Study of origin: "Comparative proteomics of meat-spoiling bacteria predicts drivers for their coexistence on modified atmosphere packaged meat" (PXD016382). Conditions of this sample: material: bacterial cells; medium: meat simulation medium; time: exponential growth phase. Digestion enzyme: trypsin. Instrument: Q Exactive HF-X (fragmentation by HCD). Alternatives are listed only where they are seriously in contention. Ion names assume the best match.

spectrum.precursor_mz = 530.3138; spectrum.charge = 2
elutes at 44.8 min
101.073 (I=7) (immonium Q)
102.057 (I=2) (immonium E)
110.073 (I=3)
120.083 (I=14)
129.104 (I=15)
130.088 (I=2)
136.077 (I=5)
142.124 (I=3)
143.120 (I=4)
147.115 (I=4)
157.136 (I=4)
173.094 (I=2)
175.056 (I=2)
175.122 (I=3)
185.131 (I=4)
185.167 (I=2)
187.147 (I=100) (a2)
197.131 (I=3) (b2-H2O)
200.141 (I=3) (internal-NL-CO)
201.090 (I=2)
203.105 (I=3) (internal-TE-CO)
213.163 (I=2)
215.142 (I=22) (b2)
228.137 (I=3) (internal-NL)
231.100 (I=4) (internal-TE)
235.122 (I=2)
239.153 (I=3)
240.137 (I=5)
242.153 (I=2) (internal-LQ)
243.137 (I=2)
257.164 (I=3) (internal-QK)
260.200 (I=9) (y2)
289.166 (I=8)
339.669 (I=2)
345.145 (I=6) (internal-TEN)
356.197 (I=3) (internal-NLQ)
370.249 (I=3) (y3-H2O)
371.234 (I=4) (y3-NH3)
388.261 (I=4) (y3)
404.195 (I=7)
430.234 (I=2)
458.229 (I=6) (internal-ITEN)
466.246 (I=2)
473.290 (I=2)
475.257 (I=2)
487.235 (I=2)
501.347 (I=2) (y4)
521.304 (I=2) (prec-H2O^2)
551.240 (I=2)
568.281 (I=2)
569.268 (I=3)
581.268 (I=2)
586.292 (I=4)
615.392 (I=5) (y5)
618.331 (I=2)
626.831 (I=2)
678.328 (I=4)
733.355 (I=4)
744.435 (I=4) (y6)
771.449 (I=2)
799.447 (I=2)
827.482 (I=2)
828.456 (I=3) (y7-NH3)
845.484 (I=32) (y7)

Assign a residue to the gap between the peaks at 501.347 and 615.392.
The observed gap, 114.045, agrees with the residue mass of asparagine (N), 114.043.

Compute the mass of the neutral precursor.
1058.613 Da, obtained as 2 × (m/z − 1.00728).

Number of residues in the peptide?
Its length is 9 residues.

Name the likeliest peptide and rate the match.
{"TITENLQKL": "confident, 99%"}